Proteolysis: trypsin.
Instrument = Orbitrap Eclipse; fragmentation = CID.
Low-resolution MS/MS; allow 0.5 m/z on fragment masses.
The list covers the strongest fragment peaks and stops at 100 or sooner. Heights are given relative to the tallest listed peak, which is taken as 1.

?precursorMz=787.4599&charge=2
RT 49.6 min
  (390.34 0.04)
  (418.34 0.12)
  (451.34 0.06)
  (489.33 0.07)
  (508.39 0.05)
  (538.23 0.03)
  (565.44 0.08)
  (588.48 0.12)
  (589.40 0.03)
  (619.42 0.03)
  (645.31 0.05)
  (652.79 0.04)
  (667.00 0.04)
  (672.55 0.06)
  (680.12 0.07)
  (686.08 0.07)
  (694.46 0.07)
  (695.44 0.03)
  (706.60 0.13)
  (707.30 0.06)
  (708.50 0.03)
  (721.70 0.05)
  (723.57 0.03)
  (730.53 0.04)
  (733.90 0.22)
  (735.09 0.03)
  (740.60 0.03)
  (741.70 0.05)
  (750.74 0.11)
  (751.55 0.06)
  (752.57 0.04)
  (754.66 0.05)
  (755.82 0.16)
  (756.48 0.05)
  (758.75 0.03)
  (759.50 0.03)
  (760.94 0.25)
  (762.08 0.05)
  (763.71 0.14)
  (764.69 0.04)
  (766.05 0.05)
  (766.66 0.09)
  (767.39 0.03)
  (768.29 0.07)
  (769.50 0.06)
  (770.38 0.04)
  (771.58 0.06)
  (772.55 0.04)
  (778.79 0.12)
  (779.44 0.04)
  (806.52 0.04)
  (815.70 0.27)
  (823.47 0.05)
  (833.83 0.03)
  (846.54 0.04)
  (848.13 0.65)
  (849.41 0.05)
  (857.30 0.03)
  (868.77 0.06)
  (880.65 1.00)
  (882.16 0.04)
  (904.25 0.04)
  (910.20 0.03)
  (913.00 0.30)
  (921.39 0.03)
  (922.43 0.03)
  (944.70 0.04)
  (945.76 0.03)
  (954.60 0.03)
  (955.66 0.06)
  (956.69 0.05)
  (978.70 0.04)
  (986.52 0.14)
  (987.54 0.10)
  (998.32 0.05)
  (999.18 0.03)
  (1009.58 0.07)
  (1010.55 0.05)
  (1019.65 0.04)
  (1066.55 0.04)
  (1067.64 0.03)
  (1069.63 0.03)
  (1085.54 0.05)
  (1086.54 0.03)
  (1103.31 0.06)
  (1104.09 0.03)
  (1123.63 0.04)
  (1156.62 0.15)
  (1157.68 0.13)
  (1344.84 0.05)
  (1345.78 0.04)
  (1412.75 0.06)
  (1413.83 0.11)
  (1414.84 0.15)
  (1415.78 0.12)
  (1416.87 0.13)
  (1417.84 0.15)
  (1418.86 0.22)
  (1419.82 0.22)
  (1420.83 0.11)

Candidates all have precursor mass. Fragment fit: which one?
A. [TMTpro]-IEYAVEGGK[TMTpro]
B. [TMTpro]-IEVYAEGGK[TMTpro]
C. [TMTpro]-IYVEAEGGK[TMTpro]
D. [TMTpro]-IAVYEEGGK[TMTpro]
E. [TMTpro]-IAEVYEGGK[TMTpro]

The peptide is [TMTpro]-IAVYEEGGK[TMTpro] (D). Ion matches (b and y): 10 for A, 10 for B, 11 for C, 16 for D and 14 for E.

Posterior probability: 99%
Peaks accounted for:
880.65,b5
1156.62,y8
986.52,y6
1157.68,y8 13C
778.79,p-H2O 2+
418.34,b1
588.48,b3
987.54,y6 13C
565.44,y3
489.33,b2
694.46,y4
1009.58,b6
451.34,y1
1010.55,b6 13C
1085.54,y7
508.39,y2
823.47,y5
1123.63,b8
390.34,a1
1066.55,b7
695.44,y4 13C
589.40,b3 13C
1086.54,y7 13C